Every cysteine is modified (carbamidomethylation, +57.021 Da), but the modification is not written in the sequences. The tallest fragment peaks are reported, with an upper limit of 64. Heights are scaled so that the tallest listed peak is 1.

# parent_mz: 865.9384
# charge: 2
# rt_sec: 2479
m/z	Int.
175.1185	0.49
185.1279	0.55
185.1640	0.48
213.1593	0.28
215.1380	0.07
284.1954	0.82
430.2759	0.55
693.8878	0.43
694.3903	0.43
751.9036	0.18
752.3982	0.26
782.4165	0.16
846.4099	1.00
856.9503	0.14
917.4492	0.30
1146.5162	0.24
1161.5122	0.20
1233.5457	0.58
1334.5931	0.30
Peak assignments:
m/z 175.1185: y1 +R
m/z 430.2759: y4 +AAI
m/z 846.4099: y8
m/z 917.4492: y9 +A
m/z 1146.5162: y12 +GGD
m/z 1233.5457: y13 +S
m/z 1334.5931: y14 +T
m/z 185.1279: b2 +IA
m/z 284.1954: b3 +V
m/z 185.1640: int(VL-CO)
m/z 213.1593: int(VL)
m/z 215.1380: int(LT)
Likeliest peptide: IAVLTSGGDAP(ox)GMN(deam)AAIR, strong, 90% or IAVLTSGGDAPGM(ox)N(deam)AAIR, very weak, 10%
The peaks do not settle the modification site.
Precursor error: -2.7 ppm
Cleavages seen: 9 of 17

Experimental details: Sample conditions: organism: Homo sapiens; material: dental calculus (ancient). For digestion, trypsin was used. The instrument used was Q Exactive HF.